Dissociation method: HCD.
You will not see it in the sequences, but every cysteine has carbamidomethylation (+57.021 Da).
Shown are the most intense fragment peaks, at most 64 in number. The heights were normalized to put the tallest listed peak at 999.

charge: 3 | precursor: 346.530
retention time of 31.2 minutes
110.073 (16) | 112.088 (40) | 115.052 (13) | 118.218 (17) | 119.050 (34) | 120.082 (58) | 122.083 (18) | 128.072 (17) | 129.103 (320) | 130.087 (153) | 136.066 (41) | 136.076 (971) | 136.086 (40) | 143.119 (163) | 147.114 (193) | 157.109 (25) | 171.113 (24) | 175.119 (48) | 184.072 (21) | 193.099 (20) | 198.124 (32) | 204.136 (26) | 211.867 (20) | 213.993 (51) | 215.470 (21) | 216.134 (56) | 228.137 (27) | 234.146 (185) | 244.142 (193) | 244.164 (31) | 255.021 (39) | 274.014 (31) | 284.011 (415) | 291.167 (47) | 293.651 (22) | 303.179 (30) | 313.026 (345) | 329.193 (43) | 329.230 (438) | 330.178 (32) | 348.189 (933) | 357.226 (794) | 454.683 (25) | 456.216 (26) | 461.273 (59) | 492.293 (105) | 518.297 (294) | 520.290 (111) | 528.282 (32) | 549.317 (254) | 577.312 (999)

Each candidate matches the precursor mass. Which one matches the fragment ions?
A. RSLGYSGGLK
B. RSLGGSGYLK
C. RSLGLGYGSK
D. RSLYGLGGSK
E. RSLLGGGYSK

It's D: RSLYGLGGSK. The b and y ion matches total 5 for A, 3 for B, 5 for C, 10 for D and 4 for E.

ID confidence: 99%
Fragment assignments: 112.088: imm(R-NH3), 115.052: int. GG, 129.103: y1-H2O, 130.087: y1-NH3, 136.076: imm(Y), 143.119: int. GL-CO, 147.114: y1, 171.113: int. GL, 216.134: y2-H2O, 228.137: int. GLG, 234.146: y2, 244.142: b2, 291.167: y3, 329.230: a3, 330.178: y4-H2O, 348.189: y4, 357.226: b3, 461.273: y5, 492.293: a4, 518.297: y6, 520.290: b4, 549.317: a5, 577.312: b5